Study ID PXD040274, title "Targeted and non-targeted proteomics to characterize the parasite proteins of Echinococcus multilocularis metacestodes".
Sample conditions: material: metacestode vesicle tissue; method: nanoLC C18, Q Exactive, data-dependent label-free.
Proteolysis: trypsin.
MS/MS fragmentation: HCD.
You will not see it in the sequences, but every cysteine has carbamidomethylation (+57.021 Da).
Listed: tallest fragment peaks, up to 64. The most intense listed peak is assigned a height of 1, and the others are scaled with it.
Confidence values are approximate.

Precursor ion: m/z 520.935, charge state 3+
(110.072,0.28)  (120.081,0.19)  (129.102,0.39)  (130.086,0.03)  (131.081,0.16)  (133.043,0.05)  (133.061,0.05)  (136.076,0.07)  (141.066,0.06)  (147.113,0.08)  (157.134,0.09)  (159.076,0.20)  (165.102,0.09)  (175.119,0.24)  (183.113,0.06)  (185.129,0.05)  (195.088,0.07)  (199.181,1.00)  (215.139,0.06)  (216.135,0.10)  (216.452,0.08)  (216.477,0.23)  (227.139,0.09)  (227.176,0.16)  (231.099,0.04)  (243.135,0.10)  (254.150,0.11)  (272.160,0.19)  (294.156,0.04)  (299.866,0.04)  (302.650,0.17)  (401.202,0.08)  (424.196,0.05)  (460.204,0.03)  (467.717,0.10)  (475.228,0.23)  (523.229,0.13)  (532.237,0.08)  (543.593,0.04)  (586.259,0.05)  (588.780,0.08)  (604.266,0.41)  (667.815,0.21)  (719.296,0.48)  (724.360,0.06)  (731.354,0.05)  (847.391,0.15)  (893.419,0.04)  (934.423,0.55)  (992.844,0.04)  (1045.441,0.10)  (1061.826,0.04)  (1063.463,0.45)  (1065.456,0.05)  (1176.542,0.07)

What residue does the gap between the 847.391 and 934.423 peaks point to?
It works out to 87.032, which fits serine (S) (residue mass 87.032).

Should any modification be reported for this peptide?
No modifications to list.

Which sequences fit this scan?
- IISAIESKDEGNER (confidence 0.99)

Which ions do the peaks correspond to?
{"131.08": "int. SA-28", "141.07": "int. SA-18", "157.13": "int. AI-28", "159.08": "int. SA", "175.12": "y1", "185.13": "int. AI", "199.18": "a2", "215.14": "int. IE-28", "216.14": "int. SK", "227.18": "b2", "243.14": "int. IE", "254.15": "int. ISA-18", "272.16": "int. ISA", "401.20": "int. SAIE", "424.20": "y7^2", "460.20": "int. ESKD", "467.72": "y8^2", "475.23": "y4", "523.23": "y9-18^2", "532.24": "y9^2", "586.26": "y5-18", "588.78": "y10^2", "604.27": "y5", "667.82": "y12^2", "719.30": "y6", "724.36": "y13^2", "847.39": "y7", "934.42": "y8", "1045.44": "y9-18", "1063.46": "y9", "1176.54": "y10"}

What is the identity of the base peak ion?
At m/z 199.181: a2, corresponding to the first 2 residues (II), charge 1+, minus CO.

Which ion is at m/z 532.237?
The ion at m/z 532.237 is y9^2, corresponding to the last 9 residues (ESKDEGNER), charge 2+.